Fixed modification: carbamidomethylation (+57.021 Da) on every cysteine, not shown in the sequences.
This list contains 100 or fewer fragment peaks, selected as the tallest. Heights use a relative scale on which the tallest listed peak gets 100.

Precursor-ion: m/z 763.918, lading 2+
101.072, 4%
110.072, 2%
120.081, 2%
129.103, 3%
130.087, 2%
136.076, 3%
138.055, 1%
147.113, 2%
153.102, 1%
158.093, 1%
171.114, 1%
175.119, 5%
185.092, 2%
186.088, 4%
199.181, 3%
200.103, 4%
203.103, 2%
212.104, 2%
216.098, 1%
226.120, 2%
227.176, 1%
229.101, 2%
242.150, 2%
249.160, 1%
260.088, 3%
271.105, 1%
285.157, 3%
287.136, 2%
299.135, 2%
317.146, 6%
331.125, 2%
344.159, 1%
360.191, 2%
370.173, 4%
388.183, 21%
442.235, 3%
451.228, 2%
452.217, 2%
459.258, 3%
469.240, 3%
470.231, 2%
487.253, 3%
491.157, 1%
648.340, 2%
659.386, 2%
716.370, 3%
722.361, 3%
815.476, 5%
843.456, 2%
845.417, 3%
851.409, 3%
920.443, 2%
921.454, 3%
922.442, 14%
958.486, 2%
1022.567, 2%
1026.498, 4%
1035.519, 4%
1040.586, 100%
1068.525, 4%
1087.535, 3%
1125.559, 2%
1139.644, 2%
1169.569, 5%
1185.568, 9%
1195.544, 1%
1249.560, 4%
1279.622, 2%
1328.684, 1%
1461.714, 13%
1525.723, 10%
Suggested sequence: TTNAVPQGVASNIVR (0.99)
Calculated monoisotopic mass: 1525.8213 Da | Share of listed intensity explained: 55%
Fragment ions: 175.119 [y1], 659.386 [y6], 815.476 [y8], 1040.586 [y10], 203.103 [b2], 317.146 [b3], 388.183 [b4], 487.253 [b5], 158.093 [y1-NH3], 1022.567 [y10-H2O], 185.092 [b2-H2O], 299.135 [b3-H2O], 370.173 [b4-H2O], 469.240 [b5-H2O], 360.191 [a4], 459.258 [a5], 171.114 [int. AV], 186.088 [int. NA], 216.098 [int. TN], 226.120 [int. PQ], 285.157 [int. NAV], 287.136 [int. TNA], 101.072 [Imm-Q]

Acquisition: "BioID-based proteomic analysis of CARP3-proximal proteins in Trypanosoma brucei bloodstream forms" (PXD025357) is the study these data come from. The sample is from Trypanosoma brucei. Peptides were produced with trypsin as the protease. The peptides were measured on Q Exactive. The software merged each recognised isotope cluster into one peak at charge 1.